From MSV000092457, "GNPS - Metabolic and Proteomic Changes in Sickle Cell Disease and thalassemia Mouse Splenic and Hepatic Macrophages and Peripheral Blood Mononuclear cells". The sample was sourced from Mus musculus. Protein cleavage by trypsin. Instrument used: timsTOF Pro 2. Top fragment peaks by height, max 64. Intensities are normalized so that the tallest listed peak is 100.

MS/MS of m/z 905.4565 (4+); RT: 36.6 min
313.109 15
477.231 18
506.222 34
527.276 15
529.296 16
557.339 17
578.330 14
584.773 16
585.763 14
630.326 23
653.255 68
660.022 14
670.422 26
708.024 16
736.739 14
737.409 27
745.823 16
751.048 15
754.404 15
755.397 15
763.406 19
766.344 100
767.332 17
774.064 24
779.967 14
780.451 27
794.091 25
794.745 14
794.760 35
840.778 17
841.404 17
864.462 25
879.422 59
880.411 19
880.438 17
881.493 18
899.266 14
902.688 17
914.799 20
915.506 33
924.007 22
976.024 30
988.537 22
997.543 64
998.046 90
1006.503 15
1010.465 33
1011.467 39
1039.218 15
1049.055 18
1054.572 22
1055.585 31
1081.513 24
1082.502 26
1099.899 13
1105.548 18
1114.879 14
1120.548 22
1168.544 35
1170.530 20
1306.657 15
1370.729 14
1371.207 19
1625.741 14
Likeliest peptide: LKPAFIKPYGTVTAANSSFLTDGASAMLIM[+15.9949]SEDR
Conf.: 90%
Precursor mass error: -3.9 ppm
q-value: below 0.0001
Protein: Trifunctional enzyme subunit beta, mitochondrial (Hadhb, Q99JY0)
Protein positions: 293-326
Taxon: Mus musculus
Stretches of unproven order: L1-F5, K7-A15, N16-S18, L20-T21, D22-G23, S31-R34
Identified fragments:
- y(6), 766.344
- b(19)++ isotope, 998.046
- y(5), 653.255
- b(19)++, 997.543
- y(7), 879.422
- y(8) isotope, 1011.467
- y(10), 1168.544
- y(4), 506.222
- y(8), 1010.465
- b(18)-NH3++, 915.506
- b(6), 670.422
- b(23)+++, 794.091
- y(9), 1081.513
- b(19)-H2O++, 988.537
- b(18)++, 924.007
- b(5), 557.339
- y(10)++, 584.773
- b(27)++, 1370.729
- b(15)++, 779.967
- y(15), 1625.741
- b(21)+++, 736.739